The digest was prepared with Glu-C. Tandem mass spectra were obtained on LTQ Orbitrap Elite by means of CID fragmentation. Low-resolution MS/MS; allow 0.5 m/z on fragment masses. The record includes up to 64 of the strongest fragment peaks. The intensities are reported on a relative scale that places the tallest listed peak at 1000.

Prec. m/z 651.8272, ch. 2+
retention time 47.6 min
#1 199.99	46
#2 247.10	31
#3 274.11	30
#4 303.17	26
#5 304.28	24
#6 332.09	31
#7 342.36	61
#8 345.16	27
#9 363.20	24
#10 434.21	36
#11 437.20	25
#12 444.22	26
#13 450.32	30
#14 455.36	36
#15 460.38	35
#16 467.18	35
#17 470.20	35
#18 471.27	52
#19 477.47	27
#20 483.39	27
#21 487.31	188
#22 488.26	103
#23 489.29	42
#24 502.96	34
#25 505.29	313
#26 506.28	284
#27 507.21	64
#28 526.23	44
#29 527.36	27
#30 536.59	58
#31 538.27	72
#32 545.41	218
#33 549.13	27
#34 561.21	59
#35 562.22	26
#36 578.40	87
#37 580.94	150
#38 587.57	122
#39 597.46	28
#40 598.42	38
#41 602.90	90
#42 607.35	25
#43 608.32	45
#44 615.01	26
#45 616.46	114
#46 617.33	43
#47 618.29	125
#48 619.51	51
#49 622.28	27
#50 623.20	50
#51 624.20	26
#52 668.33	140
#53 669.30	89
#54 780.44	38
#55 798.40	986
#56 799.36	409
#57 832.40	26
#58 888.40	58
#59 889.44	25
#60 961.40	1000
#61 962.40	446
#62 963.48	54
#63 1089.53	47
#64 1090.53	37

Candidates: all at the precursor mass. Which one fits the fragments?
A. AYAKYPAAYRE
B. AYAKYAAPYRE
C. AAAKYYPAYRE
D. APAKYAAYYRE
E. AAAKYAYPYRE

Candidate C.

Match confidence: high, 99%
Ion assignments: 467.18: y3 | 538.27: y4 | 798.40: y6 | 961.40: y7 | 1089.53: y8 | 545.41: y8(2+) | 580.94: y9(2+) | 616.46: y10(2+) | 342.36: b4 | 505.29: b5 | 668.33: b6 | 578.40: b10(2+) | 618.29: y5-NH3 | 780.44: y6-H2O | 487.31: b5-H2O | 799.36: y6 M+1 | 962.40: y7 M+1 | 1090.53: y8 M+1